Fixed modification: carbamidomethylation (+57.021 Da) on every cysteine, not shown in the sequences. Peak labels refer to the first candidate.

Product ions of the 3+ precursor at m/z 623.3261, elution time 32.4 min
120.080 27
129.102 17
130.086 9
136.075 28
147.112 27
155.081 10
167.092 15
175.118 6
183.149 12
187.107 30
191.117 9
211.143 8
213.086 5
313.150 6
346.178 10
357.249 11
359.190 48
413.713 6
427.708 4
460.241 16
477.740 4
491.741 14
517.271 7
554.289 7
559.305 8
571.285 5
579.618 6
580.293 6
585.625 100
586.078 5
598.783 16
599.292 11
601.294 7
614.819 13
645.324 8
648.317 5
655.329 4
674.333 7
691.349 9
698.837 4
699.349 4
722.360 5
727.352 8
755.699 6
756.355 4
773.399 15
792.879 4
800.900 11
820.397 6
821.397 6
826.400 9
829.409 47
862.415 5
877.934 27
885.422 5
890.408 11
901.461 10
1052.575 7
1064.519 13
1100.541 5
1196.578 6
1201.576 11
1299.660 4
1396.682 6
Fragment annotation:
129.102	y1-H2O
130.086	y1-NH3
136.075	immonium Y
147.112	y1
183.149	a2
211.143	b2
313.150	int. PGGT
359.190	y3
460.241	y4
554.289	int. PGGTIQ
559.305	y5
585.625	y16+++
601.294	y10++
655.329	b12++
674.333	y6
773.399	y7
800.900	y14++
820.397	y15-H2O++
829.409	y15++
877.934	y16++
901.461	y8
1064.519	y9
1201.576	y10
Assignment: IPGGTIQHYQVDVTPDK
P(correct): 99%
Modified residues: none
Formula: C83H130N22O27
Explained intensity: 56%
Protein match: Protein argonaute-1 (alg-1, G5EES3)
Protein's organism: Caenorhabditis elegans
Measured neutral mass: 1866.956 Da
Order not fixed by the main ion series: G4-Q7, P15-D16

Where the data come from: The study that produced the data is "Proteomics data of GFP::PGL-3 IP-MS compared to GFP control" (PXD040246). Origin (species): Caenorhabditis elegans. Recorded for this sample: material: embryos; treatment: heat stress (26 °C); extract: GFP-Trap immunoprecipitation. Protease for the digest: trypsin. Instrument used: Orbitrap Exploris 480. Fragmentation used: HCD.